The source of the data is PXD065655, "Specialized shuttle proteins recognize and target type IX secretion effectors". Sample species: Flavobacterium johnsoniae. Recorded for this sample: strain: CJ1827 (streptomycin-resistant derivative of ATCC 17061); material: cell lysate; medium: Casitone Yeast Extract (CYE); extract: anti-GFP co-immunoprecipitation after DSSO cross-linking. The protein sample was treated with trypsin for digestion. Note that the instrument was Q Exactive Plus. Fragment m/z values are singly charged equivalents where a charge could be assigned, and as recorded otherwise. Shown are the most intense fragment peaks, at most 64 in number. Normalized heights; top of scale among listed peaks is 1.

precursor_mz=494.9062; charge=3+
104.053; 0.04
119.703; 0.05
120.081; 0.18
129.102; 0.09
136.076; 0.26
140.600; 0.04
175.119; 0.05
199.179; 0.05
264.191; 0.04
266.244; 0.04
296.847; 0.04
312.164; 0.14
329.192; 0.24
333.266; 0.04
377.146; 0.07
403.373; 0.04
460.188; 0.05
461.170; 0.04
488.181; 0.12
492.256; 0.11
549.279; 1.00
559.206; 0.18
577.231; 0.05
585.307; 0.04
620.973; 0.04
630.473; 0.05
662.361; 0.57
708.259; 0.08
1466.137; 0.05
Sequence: ENDFAMILGYPGR
Probability correct: 99%
Mods: none
Monoisotopic mass: 1481.6973 Da
Mass error: -0.4 ppm
Backbone bonds with an ion: 7 of 12
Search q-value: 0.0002
Matched peaks: 175.119 [y1] | 329.192 [y3] | 492.256 [y4] | 549.279 [y5] | 662.361 [y6] | 577.231 [b5] | 708.259 [b6] | 312.164 [y3-NH3] | 488.181 [b4-H2O] | 559.206 [b5-H2O] | 377.146 [int. NDF] | 104.053 [M immonium] | 120.081 [F immonium] | 136.076 [Y immonium]